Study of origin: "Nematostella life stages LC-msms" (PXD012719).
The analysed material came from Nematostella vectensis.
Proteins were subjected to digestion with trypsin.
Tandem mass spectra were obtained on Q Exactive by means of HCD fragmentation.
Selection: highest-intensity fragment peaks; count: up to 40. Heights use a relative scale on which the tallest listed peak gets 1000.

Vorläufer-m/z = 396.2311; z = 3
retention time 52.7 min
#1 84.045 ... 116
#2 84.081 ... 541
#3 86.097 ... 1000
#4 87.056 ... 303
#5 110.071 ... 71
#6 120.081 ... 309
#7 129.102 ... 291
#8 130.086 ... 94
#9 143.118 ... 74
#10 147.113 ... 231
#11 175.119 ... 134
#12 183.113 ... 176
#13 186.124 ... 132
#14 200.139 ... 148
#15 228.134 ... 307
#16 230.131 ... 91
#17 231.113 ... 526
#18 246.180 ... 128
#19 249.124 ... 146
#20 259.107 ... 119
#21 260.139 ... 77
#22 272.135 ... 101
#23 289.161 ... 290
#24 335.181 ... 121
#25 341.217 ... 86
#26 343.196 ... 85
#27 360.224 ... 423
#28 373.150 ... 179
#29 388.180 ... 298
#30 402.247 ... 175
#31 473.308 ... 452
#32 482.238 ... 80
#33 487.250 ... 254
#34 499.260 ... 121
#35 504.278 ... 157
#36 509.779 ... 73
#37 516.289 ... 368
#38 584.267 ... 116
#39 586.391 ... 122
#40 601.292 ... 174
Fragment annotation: 86.10 [immonium L/I] | 84.08 [immonium K-NH3] | 473.31 [y4+] | 360.22 [y3+] | 87.06 [immonium N] | 388.18 [b4+] | 129.10 [y1-H2O+] | 487.25 [b5+] | 147.11 [y1+] | 601.29 [b6+] | 246.18 [y2+] | 586.39 [y5+] | 584.27 [b6-NH3+] | 130.09 [y1-NH3+] | 341.22 [internal-NII] | 343.20 [y3-NH3+]
Top candidate: KSDGVNIINVK
Estimated probability: 99%
Could also be: nothing close
Formula: C51H91N15O17 | Share of listed intensity explained: 53% | Bond coverage: 7 of 10 | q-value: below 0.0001 | Protein's organism: Nematostella vectensis